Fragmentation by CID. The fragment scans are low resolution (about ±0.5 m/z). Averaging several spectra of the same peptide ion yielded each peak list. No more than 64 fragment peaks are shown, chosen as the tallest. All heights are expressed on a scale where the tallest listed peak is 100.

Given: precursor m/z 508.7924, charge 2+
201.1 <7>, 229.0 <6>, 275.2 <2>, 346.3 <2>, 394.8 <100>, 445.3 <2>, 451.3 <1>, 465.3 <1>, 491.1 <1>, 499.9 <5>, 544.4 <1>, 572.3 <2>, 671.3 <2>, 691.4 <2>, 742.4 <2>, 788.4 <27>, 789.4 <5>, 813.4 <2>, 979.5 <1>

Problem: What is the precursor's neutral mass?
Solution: The value is 1015.570 Da, the product of (m/z − 1.00728) and 2.

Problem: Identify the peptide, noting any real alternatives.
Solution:
1. DLPFVVAAGK: 0.99

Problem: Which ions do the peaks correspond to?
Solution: 201.1 is a(2) | 229.0 is b(2) | 275.2 is y(3) | 394.8 is y(8)²⁺ | 499.9 is precursor-H2O²⁺ | 572.3 is b(5) | 671.3 is b(6) | 742.4 is b(7) | 788.4 is y(8) | 789.4 is y(8)+i | 813.4 is b(8)

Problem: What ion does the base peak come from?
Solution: The m/z 394.8 peak is y(8)²⁺, meaning the last 8 residues (PFVVAAGK), charge 2+.

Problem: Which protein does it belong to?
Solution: Pseudouridine-5'-phosphate glycosidase (psuG, P33025), residues 98 to 107.

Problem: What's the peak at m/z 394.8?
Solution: Assignment for m/z 394.8: y(8)²⁺, i.e. the last 8 residues (PFVVAAGK), charge 2+.

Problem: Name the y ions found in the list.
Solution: y3 and y8.